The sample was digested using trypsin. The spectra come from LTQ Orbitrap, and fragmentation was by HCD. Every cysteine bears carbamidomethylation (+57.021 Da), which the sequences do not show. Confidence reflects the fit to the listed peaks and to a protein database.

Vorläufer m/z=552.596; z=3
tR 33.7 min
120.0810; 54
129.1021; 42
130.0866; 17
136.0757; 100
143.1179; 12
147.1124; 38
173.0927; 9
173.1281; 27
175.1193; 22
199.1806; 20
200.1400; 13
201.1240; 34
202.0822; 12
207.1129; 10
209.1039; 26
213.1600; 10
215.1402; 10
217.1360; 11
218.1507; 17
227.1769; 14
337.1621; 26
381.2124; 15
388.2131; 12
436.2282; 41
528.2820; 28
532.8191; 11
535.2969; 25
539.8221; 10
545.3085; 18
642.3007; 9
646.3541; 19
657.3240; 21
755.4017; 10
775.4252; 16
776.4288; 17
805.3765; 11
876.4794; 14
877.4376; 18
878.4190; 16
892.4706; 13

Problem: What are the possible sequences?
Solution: AHQVVEDGYEFYAK
How sure: 90%
Next best: AHQVVEDGYEFFSK (prob. 5%)
More than one peptide fits the precursor and some of the fragments.

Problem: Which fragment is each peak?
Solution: 147.1124 -> y1+ | 218.1507 -> y2+ | 381.2124 -> y3+ | 528.2820 -> y4+ | 657.3240 -> y5+ | 209.1039 -> b2+ | 337.1621 -> b3+ | 436.2282 -> b4+ | 535.2969 -> b5+ | 129.1021 -> y1-H2O+ | 130.0866 -> y1-NH3+ | 200.1400 -> y2-H2O+ | 201.1240 -> y2-NH3+ | 120.0810 -> F immonium | 136.0757 -> Y immonium

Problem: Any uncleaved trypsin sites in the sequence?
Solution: None present.